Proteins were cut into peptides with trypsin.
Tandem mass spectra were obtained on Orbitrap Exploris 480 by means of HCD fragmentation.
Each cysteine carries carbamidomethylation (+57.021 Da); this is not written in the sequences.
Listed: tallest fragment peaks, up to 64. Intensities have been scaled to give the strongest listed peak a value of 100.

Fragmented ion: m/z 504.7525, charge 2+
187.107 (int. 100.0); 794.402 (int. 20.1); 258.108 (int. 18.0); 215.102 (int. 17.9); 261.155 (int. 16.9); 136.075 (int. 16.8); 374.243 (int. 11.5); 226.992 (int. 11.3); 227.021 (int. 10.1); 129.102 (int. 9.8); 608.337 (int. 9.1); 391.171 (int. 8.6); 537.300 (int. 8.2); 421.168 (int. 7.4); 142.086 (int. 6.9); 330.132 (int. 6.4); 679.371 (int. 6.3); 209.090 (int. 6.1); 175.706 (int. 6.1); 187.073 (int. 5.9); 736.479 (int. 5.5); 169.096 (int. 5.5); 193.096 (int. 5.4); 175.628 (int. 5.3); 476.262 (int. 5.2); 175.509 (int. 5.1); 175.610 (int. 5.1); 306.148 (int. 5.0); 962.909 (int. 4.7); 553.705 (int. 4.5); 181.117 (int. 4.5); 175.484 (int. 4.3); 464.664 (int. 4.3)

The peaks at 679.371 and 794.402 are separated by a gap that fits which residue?
Gap: 115.031 | Match: aspartate (D) | Residue mass: 115.027

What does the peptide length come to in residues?
Its length is 9 residues.

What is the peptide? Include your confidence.
DVDAAYLNK (prob. 0.99)

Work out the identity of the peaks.
ion	m/z
y1-H2O+	129.102
Imm-Y	136.075
int. DA	187.073
a2+	187.107
b2+	215.102
int. DAA	258.108
y2+	261.155
b3+	330.132
y3+	374.243
int. DAAY	421.168
y4+	537.300
y5+	608.337
y6+	679.371
y7+	794.402